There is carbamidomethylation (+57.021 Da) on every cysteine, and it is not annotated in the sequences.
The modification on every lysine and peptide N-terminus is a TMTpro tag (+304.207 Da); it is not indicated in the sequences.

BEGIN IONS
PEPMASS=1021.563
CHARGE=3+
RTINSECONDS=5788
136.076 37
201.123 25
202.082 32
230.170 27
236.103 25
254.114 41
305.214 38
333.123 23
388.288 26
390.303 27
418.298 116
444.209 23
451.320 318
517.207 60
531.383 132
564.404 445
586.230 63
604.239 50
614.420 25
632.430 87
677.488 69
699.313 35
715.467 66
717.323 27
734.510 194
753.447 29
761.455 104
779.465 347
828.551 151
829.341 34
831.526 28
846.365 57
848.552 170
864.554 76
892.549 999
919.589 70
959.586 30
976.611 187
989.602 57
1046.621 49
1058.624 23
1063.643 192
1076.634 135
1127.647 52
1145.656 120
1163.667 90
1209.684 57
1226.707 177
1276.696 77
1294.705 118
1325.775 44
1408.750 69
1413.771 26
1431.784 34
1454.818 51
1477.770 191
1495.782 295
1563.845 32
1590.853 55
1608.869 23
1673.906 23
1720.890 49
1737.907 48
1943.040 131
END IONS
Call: IITM[Oxidation]LPSSMNSIEVYSGANGILK (99%)
Calculated mass: 3061.6689 Da
Intensity explained: 91%
From protein: 3-hydroxyisobutyrate dehydrogenase, mitochondrial (Hibadh, P29266)
Location: 98-120
Organism: Rattus norvegicus
Neutral mass: 3061.667 Da
Residues the ladder does not order: none
Identified fragments: 136.076 -> imm Y, 201.123 -> internal-SI, 202.082 -> internal-NS, 305.214 -> whole tag, 333.123 -> internal-SMN, 390.303 -> a1, 418.298 -> b1, 444.209 -> internal-NSIE, 451.320 -> y1, 517.207 -> internal-PSSMN, 531.383 -> b2, 564.404 -> y2, 604.239 -> internal-PSSMNS, 614.420 -> b3-H2O, 632.430 -> b3, 677.488 -> y3, 715.467 -> b4-CH4SO, 734.510 -> y4, 761.455 -> b4-H2O, 779.465 -> b4, 828.551 -> b5-CH4SO, 831.526 -> y5-NH3, 848.552 -> y5, 864.554 -> a5, 892.549 -> b5, 919.589 -> y6, 959.586 -> y7-NH3, 976.611 -> y7, 989.602 -> b6, 1046.621 -> y8-NH3, 1058.624 -> b7-H2O, 1063.643 -> y8, 1076.634 -> b7, 1145.656 -> b8-H2O, 1163.667 -> b8, 1209.684 -> y9-NH3, 1226.707 -> y9, 1276.696 -> b9-H2O, 1294.705 -> b9, 1325.775 -> y10, 1408.750 -> b10, 1431.784 -> b11-CH4SO, 1454.818 -> y11, 1477.770 -> b11-H2O, 1495.782 -> b11, 1590.853 -> b12-H2O, 1608.869 -> b12, 1673.906 -> b13-CH4SO, 1720.890 -> b13-NH3, 1737.907 -> b13

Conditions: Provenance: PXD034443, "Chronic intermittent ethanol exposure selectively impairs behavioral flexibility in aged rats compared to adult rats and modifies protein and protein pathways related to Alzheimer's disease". The sample analysed here came from Rattus norvegicus. Recorded for this sample: material: hippocampus; time: young adult (8 weeks old at start); tmt mix: ethanol gavage and water gavage rats; fraction: 16. Proteins were cut into peptides with trypsin. Instrument = Q Exactive HF.